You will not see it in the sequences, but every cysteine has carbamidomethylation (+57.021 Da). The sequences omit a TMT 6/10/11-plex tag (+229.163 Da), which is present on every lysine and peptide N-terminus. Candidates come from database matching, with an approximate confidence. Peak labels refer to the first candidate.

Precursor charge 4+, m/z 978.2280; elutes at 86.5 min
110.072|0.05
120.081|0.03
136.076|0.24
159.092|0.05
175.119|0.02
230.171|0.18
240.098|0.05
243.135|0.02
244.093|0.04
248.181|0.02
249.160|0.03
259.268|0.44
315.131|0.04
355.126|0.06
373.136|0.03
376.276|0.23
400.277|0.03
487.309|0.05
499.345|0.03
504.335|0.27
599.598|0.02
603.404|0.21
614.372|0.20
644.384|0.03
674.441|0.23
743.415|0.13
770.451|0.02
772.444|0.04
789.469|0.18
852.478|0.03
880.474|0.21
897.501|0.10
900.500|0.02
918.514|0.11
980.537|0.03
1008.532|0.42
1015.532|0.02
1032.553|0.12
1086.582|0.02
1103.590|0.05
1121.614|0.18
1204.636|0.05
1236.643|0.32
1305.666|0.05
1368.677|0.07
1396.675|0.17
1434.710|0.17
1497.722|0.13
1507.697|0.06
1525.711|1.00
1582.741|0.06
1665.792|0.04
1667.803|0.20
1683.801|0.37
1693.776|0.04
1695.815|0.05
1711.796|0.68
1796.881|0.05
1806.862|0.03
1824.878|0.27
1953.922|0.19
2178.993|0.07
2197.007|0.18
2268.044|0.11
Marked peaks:
y1 +K 376.276
y2 +Q 504.335
y3 +V 603.404
y4 +A 674.441
b2 +GI 400.277
b3 +V 499.345
b4 +D 614.372
b5 +E 743.415
b6 +H 880.474
b7 +Q 1008.532
b8 +I 1121.614
b9 +D 1236.643
b10 +C 1396.675
b11 +E 1525.711
b12 +W 1711.796
b13 +I 1824.878
b14 +E 1953.922
b16 +QD 2197.007
b17 +A 2268.044
y2-17 487.309
y6-17 900.500
b11-18 1507.697
b12-18 1693.776
b13-18 1806.862
b16-18 2178.993
a6 852.478
a7 980.537
a10 1368.677
a11 1497.722
a12 1683.801
a13 1796.881
internal IE 243.135
internal QD 244.093
internal QDA 315.131
internal EQD-18 355.126
internal EQD 373.136
H immonium 110.072
Y immonium 136.076
W immonium 159.092
whole tag 230.171
Sequence: GIVDEHQIDCEWIEQDAYLYTANENAVQK
Certainty: 99%
Bonds covered: 19 of 28; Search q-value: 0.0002; Protein: Putative Rieske 2Fe-2S iron-sulfur protein YhfW (yhfW, O07622); Position in protein: 114-142; Protein's organism: Bacillus subtilis; Precursor neutral mass: 3908.883 Da; Order not fixed by the main ion series: G1-I2, Q15-D16, Y18-N25

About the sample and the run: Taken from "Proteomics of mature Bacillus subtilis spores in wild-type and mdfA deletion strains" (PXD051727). The sample was taken from Bacillus subtilis PY79. Sample details: strain: PY79; material: mature spores; extract: high pH reversed-phase peptide fraction; fraction: 2. For digestion, trypsin was used. What were the spectra measured on? Orbitrap Fusion.